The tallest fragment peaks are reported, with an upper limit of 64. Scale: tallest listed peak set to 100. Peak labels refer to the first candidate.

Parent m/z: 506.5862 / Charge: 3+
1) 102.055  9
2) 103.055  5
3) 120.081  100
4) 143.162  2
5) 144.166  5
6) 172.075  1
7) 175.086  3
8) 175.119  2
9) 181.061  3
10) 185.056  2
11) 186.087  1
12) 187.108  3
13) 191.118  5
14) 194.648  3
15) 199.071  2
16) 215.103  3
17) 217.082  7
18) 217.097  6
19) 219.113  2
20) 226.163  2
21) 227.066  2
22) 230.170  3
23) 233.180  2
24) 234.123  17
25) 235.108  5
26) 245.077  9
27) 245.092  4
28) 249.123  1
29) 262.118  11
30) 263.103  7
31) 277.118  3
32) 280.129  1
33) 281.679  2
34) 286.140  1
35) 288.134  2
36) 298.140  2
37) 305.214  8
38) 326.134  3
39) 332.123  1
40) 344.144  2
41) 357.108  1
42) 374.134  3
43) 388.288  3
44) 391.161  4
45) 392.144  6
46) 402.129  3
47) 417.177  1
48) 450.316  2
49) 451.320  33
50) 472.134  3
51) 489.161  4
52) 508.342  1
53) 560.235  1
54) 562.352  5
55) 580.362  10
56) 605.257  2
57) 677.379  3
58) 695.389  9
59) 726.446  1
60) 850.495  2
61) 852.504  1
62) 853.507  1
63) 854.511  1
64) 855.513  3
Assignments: 451.320 is y1 +K(+304.21); 226.163 is y1^2; 580.362 is y2 +E; 695.389 is y3 +D; 262.118 is b2 +NF; 391.161 is b3 +E; 605.257 is b5 +DV; 562.352 is y2-H2O; 281.679 is y2-H2O^2; 677.379 is y3-H2O; 245.092 is b2-NH3; 374.134 is b3-NH3; 489.161 is b4-NH3; 234.123 is a2; 187.108 is int DV-CO; 191.118 is int AF-CO; 215.103 is int DV; 217.082 is int ED-CO; 219.113 is int AF; 227.066 is int ED-H2O; 235.108 is int FD-CO; 245.077 is int ED; 249.123 is int FE-CO; 263.103 is int FD; 277.118 is int FE; 286.140 is int DVA; 326.134 is int EDV-H2O; 344.144 is int EDV; 392.144 is int FED; 102.055 is immonium E; 120.081 is immonium F; 305.214 is tag ion
Ranking:
#1 NFEDVAFDEK(+304.21) (confidence 0.99)
PTMs: a TMTpro tag on K10
Chemical formula: C62[13C]7H101N13[15N]2O23
Precursor mass error: -0.2 ppm
Matched intensity: 79%
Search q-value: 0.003
Measured neutral mass: 1516.737 Da
Stretches of unproven order: N1-F2, D4-V5, A6-F7

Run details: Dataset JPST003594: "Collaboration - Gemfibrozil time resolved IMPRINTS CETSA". The material is from Homo sapiens. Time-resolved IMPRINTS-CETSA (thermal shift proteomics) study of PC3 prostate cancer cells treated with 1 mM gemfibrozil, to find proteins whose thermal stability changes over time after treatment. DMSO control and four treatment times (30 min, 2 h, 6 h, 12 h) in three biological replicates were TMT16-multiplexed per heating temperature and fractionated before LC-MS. Protease: trypsin. Recorded with HCD fragmentation (instrument: Q Exactive).